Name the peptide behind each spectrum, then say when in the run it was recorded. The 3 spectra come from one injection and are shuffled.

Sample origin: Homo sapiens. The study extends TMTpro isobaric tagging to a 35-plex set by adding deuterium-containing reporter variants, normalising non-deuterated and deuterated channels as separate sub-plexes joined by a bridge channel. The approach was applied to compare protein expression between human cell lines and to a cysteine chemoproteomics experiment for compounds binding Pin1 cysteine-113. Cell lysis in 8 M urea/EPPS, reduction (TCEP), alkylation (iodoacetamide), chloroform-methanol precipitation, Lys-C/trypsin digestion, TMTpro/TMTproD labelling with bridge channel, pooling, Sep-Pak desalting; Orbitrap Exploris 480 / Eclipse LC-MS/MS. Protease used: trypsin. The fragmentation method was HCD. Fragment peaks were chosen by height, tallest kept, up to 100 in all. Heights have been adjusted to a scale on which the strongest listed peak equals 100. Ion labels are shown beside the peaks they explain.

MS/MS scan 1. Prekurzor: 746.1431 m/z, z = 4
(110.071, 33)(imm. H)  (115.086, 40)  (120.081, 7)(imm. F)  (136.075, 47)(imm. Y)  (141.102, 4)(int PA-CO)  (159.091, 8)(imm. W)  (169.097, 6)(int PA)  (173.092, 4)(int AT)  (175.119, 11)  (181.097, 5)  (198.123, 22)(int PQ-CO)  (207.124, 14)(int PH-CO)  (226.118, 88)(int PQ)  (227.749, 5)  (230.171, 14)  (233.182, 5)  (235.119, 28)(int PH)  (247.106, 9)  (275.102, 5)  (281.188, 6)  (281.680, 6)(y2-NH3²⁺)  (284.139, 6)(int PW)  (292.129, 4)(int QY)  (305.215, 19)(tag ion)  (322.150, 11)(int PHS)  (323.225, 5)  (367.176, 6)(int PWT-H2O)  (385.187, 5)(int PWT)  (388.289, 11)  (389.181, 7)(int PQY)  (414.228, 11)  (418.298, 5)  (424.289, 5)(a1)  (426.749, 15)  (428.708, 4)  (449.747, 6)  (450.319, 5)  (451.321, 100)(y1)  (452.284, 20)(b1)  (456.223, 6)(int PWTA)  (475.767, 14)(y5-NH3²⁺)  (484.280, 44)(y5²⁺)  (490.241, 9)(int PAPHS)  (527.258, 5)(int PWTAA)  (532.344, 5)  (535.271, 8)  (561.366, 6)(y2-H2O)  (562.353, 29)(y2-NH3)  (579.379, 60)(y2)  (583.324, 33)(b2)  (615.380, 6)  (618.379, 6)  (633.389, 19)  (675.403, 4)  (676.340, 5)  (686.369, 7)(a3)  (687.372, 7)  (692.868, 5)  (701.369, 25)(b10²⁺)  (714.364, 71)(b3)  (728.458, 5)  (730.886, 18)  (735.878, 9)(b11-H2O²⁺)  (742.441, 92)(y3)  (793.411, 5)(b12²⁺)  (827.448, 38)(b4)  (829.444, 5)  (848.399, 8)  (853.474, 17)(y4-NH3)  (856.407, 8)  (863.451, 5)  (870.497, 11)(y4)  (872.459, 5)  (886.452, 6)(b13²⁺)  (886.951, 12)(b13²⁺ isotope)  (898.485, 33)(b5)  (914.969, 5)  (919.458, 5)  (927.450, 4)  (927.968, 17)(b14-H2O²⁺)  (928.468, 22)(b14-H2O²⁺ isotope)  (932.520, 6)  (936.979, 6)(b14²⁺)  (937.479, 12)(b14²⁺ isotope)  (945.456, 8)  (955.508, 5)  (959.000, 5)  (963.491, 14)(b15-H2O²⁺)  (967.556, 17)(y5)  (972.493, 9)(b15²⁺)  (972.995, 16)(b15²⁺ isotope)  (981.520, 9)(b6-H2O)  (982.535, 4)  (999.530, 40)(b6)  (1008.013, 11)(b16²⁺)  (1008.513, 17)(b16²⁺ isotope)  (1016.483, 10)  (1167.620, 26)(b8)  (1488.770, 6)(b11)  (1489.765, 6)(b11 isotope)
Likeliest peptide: [TMTpro]-FMMIATPAPHSPWTAAPQYQK[TMTpro]
Probability correct: 90%
RT (min): 81.9

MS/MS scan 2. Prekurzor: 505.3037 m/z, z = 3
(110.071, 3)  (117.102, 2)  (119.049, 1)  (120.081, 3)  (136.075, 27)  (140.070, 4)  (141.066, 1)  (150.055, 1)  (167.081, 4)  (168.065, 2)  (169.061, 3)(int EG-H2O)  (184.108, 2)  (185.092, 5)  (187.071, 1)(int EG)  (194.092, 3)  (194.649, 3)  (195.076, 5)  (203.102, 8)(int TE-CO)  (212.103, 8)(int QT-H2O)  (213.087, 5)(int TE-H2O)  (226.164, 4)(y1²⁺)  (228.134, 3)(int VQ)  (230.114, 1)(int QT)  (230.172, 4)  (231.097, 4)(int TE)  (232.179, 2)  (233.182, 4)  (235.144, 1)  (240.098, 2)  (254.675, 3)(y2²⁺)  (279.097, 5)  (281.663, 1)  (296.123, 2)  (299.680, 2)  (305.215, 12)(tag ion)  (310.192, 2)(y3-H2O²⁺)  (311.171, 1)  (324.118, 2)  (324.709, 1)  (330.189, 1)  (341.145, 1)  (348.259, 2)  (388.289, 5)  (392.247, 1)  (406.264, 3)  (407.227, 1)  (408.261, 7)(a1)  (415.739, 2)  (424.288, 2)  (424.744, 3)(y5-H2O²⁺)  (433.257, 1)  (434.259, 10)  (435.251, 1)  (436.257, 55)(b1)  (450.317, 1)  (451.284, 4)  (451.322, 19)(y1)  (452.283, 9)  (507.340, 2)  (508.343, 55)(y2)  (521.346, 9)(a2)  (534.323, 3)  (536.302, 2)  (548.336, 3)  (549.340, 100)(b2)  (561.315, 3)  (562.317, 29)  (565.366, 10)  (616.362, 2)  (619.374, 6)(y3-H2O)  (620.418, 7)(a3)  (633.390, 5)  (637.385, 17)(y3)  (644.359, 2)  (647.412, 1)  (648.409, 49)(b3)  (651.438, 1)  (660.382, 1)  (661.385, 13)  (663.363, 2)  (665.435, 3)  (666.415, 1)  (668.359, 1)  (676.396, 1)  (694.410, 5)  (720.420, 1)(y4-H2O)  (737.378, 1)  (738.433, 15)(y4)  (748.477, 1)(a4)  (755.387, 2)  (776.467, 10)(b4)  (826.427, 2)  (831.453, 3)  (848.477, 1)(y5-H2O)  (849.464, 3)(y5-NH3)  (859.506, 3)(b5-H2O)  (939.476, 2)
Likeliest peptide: [TMTpro]-MLVQTEGK[TMTpro]
Probability correct: 99%
RT (min): 39.2

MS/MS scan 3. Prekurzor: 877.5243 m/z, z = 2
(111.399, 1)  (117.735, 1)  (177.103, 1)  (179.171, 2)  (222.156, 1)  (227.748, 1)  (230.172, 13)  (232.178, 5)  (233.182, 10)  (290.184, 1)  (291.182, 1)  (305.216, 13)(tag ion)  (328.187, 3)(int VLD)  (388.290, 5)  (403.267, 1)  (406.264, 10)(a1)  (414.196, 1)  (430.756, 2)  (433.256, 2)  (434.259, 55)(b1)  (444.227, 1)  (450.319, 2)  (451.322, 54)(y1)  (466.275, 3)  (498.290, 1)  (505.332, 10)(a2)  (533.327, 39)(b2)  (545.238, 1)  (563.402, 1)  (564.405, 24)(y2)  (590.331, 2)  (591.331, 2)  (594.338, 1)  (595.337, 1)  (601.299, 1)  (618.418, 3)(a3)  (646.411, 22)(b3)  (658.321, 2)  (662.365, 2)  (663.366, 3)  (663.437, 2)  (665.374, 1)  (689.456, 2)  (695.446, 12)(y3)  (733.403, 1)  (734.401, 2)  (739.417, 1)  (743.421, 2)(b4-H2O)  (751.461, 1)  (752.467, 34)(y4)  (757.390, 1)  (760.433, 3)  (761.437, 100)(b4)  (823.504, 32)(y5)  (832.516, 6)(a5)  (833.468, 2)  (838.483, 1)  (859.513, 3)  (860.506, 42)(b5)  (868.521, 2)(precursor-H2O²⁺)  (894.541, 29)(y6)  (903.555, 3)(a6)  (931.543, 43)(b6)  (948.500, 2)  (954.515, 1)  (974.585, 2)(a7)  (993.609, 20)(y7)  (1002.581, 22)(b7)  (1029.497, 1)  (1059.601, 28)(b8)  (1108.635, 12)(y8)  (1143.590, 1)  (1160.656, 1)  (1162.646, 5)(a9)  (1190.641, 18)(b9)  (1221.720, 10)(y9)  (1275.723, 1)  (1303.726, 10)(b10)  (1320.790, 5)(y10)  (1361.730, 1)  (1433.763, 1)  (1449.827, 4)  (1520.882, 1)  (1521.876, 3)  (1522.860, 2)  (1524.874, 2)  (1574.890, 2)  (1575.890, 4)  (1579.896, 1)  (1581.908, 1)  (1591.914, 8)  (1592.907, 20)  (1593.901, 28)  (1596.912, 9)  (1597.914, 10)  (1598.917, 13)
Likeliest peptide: [TMTpro]-EVLDVAAGMIK[TMTpro]
Probability correct: 99%
RT (min): 84.0